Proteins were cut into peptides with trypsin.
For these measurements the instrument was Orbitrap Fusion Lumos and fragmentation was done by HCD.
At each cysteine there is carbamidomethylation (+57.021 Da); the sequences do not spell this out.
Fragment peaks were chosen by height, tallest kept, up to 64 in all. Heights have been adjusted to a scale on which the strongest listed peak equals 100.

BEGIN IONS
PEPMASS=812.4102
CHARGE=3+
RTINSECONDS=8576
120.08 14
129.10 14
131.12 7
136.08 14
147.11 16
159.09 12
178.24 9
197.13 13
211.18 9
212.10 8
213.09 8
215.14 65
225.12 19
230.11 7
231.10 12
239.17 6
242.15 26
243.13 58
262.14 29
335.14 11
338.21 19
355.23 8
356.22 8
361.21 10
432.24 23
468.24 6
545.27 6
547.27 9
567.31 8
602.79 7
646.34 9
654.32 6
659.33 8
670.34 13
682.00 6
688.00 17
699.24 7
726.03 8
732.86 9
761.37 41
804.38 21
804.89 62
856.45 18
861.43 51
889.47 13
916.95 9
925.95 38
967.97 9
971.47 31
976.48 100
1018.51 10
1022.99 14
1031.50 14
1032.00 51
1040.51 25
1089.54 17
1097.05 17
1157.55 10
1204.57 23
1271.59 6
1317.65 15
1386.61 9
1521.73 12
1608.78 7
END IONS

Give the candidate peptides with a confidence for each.
ELLQTELSGFLDAQ(deam)KDVDAVDK (very strong)

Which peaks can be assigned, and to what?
{"immonium F": 120.08, "y1-H2O": 129.10, "y1": 147.11, "int. QT-H2O": 212.10, "int. TE-H2O": 213.09, "a2": 215.14, "b2-H2O": 225.12, "int. QT": 230.11, "int. TE": 231.10, "int. LQ": 242.15, "b2": 243.13, "y2": 262.14, "b3-H2O": 338.21, "int. LLQ": 355.23, "b3": 356.22, "y3": 361.21, "y4": 432.24, "y10^2": 545.27, "y5": 547.27, "b5-H2O": 567.31, "y11^2": 602.79, "y6": 646.34, "y12^2": 659.33, "y13^2": 732.86, "y7": 761.37, "y15^2": 804.89, "y16^2": 861.43, "y8": 889.47, "y17-H2O^2": 916.95, "y17^2": 925.95, "y18-NH3^2": 967.97, "y18^2": 976.48, "y9": 1018.51, "y19-H2O^2": 1031.50, "y19-NH3^2": 1032.00, "y19^2": 1040.51, "y10": 1089.54, "y20^2": 1097.05, "y11": 1204.57, "y12": 1317.65, "y14": 1521.73, "y15": 1608.78}

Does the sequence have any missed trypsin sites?
No cut occurred after K15, so the count is 1.

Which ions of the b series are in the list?
b2 and b3.

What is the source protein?
Protein S100-A1 (S100A1, P23297), residues 36 to 57.

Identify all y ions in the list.
y1, y2, y3, y4, y5, y6, y7, y8, y9, y10, y11, y12, y13, y14, y15, y16, y17, y18, y19 and y20.